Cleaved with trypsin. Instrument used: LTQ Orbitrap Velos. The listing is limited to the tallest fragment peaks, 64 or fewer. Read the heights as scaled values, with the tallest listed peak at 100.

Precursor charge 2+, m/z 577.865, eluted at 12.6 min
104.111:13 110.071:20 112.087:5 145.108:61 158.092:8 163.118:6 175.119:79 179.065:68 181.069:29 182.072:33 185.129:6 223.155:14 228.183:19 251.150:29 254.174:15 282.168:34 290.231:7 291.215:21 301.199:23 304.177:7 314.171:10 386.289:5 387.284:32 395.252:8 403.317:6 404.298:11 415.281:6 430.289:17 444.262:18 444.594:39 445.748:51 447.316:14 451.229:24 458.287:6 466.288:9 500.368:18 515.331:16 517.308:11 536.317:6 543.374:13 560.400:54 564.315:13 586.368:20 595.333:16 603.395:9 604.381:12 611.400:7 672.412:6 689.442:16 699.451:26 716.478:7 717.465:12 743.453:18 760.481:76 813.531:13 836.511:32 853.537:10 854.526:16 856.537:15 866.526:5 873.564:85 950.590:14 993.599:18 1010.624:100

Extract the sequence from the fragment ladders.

The precursor ion (m/z 577.865, charge 2+) has a neutral mass of 1153.715 Da.

The y series goes from the C-terminus, and its starting value is water plus a proton (19.018):
y1 175.119: +156.101 = R
y2 447.316: +272.197 = K(+144.10)
y3 560.400: +113.084 = L/I
y4 689.442: +129.042 = E
y5 760.481: +71.039 = A
y6 873.564: +113.083 = L/I
Step from the final y ion to the whole peptide (MH+): 281.16 = H with the terminal +144.10

b series, read from the N-terminus, beginning at a proton (1.007):
b1 282.168: +281.161 = H with the terminal +144.10
b2 395.252: +113.084 = L/I
b3 466.288: +71.036 = A
b4 595.333: +129.045 = E
Step from the final b ion to the whole peptide (MH+ - H2O): 541.38 = an unresolved gap

With a calculated mass of 1153.718 Da, [+144.1021]-HLAEIK[+144.1021]R is the matched peptide. The masses do not tell L from I, so that choice is not read from the ladders.

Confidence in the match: firm
Marked peaks: 110.071 imm(H) | 112.087 imm(R-NH3) | 145.108 cleaved tag | 158.092 y1-NH3 | 175.119 y1 | 254.174 a1 | 282.168 b1 | 314.171 internal LAE | 395.252 b2 | 430.289 y2-NH3 | 447.316 y2 | 466.288 b3 | 515.331 internal EIK[+144.1021] | 543.374 y3-NH3 | 560.400 y3 | 586.368 internal AEIK[+144.1021] | 595.333 b4 | 672.412 y4-NH3 | 689.442 y4 | 743.453 y5-NH3 | 760.481 y5 | 856.537 y6-NH3 | 873.564 y6